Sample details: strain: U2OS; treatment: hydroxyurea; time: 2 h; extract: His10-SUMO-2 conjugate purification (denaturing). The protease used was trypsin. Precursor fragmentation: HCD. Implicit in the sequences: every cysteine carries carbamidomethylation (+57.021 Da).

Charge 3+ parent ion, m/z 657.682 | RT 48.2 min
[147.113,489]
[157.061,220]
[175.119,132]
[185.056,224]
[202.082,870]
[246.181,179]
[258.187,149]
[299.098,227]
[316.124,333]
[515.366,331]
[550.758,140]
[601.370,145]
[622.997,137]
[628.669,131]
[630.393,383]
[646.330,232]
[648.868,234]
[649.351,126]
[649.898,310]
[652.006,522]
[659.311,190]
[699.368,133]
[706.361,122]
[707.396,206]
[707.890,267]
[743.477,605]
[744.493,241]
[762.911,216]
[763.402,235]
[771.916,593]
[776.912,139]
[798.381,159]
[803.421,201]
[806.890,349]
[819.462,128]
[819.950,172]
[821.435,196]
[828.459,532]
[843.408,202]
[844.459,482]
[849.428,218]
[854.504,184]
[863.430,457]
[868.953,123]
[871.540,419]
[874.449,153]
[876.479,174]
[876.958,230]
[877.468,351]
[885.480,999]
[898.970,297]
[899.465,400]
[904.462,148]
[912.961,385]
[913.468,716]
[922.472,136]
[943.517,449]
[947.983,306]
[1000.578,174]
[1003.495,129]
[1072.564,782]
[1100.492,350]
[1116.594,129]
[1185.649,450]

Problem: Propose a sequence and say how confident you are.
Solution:
  SNNLEREQEQLDRIVK, probability 0.99

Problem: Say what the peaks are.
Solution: [(147.11, "y1"), (246.18, "y2"), (515.37, "y4"), (258.19, "y4 2+"), (630.39, "y5"), (743.48, "y6"), (871.54, "y7"), (1000.58, "y8"), (707.40, "y11 2+"), (771.92, "y12 2+"), (828.46, "y13 2+"), (885.48, "y14 2+"), (628.67, "y15 3+"), (202.08, "b2"), (316.12, "b3"), (1100.49, "b9"), (550.76, "b9 2+"), (806.89, "b13 2+"), (863.43, "b14 2+"), (912.96, "b15 2+"), (854.50, "y7-NH3"), (762.91, "y12-H2O 2+"), (763.40, "y12-NH3 2+"), (819.46, "y13-H2O 2+"), (819.95, "y13-NH3 2+"), (876.48, "y14-H2O 2+"), (876.96, "y14-NH3 2+"), (185.06, "b2-NH3"), (299.10, "b3-NH3"), (798.38, "b13-NH3 2+"), (904.46, "b15-NH3 2+"), (652.01, "precursor-NH3 3+"), (913.47, "b15 2+ 13C")]